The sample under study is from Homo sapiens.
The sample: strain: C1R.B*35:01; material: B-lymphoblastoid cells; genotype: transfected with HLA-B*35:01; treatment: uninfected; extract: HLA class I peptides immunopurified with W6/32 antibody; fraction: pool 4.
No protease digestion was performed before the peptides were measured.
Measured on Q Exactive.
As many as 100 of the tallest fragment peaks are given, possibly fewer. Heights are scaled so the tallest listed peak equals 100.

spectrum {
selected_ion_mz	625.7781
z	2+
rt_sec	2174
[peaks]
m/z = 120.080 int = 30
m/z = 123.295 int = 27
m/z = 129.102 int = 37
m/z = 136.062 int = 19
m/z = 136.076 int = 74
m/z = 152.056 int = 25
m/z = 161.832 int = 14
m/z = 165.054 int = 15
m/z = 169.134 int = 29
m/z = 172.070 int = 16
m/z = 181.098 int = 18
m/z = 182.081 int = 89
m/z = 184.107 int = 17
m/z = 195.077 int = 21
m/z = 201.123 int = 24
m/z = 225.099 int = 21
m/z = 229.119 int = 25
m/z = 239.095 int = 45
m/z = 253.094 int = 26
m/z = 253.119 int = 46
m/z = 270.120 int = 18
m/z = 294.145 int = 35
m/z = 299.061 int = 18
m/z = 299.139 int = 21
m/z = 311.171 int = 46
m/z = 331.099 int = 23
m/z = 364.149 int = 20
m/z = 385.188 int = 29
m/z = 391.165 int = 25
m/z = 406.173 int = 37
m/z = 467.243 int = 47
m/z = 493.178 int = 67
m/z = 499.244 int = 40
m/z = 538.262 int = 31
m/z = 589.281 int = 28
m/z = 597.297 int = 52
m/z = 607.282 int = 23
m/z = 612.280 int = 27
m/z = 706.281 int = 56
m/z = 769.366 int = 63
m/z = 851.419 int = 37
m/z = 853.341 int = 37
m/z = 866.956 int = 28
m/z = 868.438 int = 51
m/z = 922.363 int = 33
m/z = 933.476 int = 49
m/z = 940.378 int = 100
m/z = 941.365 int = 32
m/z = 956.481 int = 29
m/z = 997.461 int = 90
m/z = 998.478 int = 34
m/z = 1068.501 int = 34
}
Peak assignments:
  182.081 y1
  406.173 y3
  706.281 y6
  853.341 y7
  940.378 y8
  311.171 b3
  922.363 y8-H2O
  195.077 b2-NH3
  294.145 b3-NH3
  184.107 a2
  120.080 immonium F
  136.076 immonium Y
Match: NPVSFGNEHSY (prob. 99%)
Molecular formula: C55H75N15O19 | Mass error: +4.2 ppm | Bonds covered: 5 of 10 | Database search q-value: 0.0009 | Measured neutral mass: 1249.542 Da | Order not shown by the fragments: N1-V3, G6-E8, H9-S10